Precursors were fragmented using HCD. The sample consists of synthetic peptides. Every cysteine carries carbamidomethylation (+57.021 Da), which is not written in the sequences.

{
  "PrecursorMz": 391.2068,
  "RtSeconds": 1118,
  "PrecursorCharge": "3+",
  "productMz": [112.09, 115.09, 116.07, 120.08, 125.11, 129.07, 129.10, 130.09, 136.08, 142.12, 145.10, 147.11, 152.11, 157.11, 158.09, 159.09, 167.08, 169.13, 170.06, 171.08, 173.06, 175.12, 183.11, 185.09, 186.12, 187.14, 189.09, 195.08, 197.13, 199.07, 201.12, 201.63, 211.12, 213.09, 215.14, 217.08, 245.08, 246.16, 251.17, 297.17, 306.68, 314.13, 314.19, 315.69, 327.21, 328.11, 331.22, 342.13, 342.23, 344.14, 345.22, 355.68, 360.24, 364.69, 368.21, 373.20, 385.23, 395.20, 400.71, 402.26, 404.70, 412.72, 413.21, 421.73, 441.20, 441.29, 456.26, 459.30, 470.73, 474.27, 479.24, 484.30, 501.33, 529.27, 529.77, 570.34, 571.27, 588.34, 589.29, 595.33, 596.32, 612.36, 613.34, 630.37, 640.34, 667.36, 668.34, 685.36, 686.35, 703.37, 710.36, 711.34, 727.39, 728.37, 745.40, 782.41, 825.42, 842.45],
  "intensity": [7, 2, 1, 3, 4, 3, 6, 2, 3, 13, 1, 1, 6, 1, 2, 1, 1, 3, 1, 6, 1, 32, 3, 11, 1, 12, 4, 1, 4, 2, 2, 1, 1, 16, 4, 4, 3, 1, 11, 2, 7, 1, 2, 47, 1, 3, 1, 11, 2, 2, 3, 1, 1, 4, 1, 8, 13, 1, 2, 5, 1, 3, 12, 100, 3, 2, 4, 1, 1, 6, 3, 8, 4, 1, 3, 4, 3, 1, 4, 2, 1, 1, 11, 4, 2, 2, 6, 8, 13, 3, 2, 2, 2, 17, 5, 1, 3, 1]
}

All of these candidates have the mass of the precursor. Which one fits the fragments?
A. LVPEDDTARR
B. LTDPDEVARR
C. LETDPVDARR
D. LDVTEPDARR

Chosen: B (LTDPDEVARR). b and y ions with a match: 5 for A, 15 for B, 5 for C and 5 for D.

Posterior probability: 99%
Labelled peaks: 112.09 = imm R-NH3; 157.11 = y1-H2O; 158.09 = y1-NH3; 175.12 = y1; 185.09 = internal DP-CO; 187.14 = a2; 189.09 = internal TD-CO; 197.13 = b2-H2O; 199.07 = internal TD-H2O; 201.63 = y3++; 213.09 = internal DP; 215.14 = b2; 217.08 = internal TD; 245.08 = internal DE; 251.17 = y4++; 306.68 = y5-H2O++; 314.13 = internal TDP; 314.19 = y2-NH3; 315.69 = y5++; 327.21 = internal VAR; 328.11 = internal DPD; 331.22 = y2; 342.13 = internal PDE; 344.14 = internal DEV; 364.69 = y6-NH3++; 373.20 = y6++; 385.23 = y3-NH3; 402.26 = y3; 412.72 = y7-H2O++; 413.21 = y7-NH3++; 421.73 = y7++; 441.20 = internal PDEV; 456.26 = internal EVAR; 470.73 = y8-NH3++; 479.24 = y8++; 484.30 = y4-NH3; 501.33 = y4; 529.77 = y9++; 612.36 = y5-H2O; 613.34 = y5-NH3; 630.37 = y5; 668.34 = internal PDEVAR; 727.39 = y6-H2O; 728.37 = y6-NH3; 745.40 = y6; 825.42 = y7-NH3; 842.45 = y7